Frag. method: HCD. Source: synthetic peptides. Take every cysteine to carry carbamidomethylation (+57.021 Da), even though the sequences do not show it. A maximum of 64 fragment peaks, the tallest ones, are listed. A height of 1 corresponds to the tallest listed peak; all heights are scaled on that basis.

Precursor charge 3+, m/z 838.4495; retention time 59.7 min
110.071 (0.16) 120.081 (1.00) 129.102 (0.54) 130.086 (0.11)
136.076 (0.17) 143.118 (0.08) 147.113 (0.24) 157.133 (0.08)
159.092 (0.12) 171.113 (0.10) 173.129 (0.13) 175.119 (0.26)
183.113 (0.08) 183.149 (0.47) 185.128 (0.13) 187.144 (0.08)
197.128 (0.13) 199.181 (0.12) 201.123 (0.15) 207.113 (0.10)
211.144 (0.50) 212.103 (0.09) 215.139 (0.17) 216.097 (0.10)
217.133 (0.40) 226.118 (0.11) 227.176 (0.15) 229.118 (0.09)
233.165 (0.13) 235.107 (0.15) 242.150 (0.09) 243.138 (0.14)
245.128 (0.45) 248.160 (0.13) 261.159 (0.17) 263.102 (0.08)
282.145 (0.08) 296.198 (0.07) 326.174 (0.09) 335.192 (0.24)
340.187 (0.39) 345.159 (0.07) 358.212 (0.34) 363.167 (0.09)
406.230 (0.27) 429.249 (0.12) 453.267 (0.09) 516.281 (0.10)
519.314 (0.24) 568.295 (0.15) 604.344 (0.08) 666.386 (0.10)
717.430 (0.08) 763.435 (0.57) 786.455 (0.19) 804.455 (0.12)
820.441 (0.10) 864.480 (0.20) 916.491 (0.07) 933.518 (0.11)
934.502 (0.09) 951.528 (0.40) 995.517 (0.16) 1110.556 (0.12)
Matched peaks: 147.113 -> y1+ +K | 248.160 -> y2+ +T | 335.192 -> y3+ +S | 406.230 -> y4+ +A | 519.314 -> y5+ +L | 666.386 -> y6+ +F | 763.435 -> y7+ +P | 864.480 -> y8+ +T | 995.517 -> y9+ +M | 1110.556 -> y10+ +D | 604.344 -> b5+ | 717.430 -> b6+ +I | 804.455 -> b7+ +S | 951.528 -> b8+ +F | 129.102 -> y1-H2O+ | 130.086 -> y1-NH3+ | 159.092 -> y3-H2O++ | 786.455 -> b7-H2O+ | 933.518 -> b8-H2O+ | 934.502 -> b8-NH3+ | 516.281 -> b9-NH3++ | 340.187 -> int PLE | 358.212 -> int FPL | 363.167 -> int NTF | 429.249 -> int PFLA | 453.267 -> int PLEL | 568.295 -> int PLELD | 120.081 -> imm F
Ranking: {"KINTFISFPLELDMTPFLASTK": "confident"}
Modified residues: none
Chemical formula: C118H185N25O33S
Calculated mass: 2512.3287 Da
Share of listed intensity explained: 53%
Precursor neutral mass: 2512.327 Da